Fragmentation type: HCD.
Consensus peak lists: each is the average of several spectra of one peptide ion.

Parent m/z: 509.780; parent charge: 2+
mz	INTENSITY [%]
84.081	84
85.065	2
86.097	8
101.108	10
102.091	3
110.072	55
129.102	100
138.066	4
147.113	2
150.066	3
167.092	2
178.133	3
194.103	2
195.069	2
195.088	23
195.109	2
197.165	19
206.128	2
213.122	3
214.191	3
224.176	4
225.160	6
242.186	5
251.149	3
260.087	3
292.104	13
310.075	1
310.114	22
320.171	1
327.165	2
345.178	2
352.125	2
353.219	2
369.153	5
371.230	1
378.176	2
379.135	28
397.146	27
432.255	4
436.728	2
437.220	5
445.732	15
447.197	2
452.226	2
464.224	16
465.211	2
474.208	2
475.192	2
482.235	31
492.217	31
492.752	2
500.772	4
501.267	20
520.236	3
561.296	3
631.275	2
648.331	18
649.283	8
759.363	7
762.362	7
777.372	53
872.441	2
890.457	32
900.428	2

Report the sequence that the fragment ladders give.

The precursor ion (m/z 509.780, charge 2+) has a neutral mass of 1017.545 Da.

From the C-terminus, the y series, with water plus one proton (19.018) as its origin:
y1 147.113: +128.095 = K
y3 432.255: +285.142 = a gap that may be E + R, or V + W (this step gives no order)
y4 561.296: +129.041 = E
y5 648.331: +87.035 = S
y6 777.372: +129.041 = E
y7 890.457: +113.085 = L/I
MH+ exceeds the last y ion by 128.10, corresponding to K

b fragments, read from the N-terminus, starting with one proton (1.007):
b2 242.186: +241.179 = a gap that may be K + L/I (this step gives no order)
b3 371.230: +129.044 = E
b ion 872.441: +501.211 = a gap of unknown composition
Step from the last b ion to MH+ less water: 128.10 = K

The steps fix KLESE[gap 285.142]K, where a mass stands for residues that they leave open. Leu and Ile weigh the same, so both are written L.

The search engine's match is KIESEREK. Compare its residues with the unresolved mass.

RE accounts for the 285.142 gap (calc. 285.144).
The peptide's calculated mass is 1017.545 Da.

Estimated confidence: 99%
Assignments: 129.102 -> y1-H2O, 84.081 -> immonium K-NH3, 777.372 -> y6, 890.457 -> y7, 501.267 -> prec-NH3++, 648.331 -> y5, 445.732 -> y7++, 101.108 -> a1, 86.097 -> immonium L/I, 759.363 -> y6-H2O, 225.160 -> b2-NH3, 437.220 -> y7-NH3++, 242.186 -> b2, 500.772 -> prec-H2O++, 224.176 -> b2-H2O, 432.255 -> y3, 214.191 -> a2, 561.296 -> y4, 353.219 -> b3-H2O, 872.441 -> b7, 147.113 -> y1, 436.728 -> b7++, 371.230 -> b3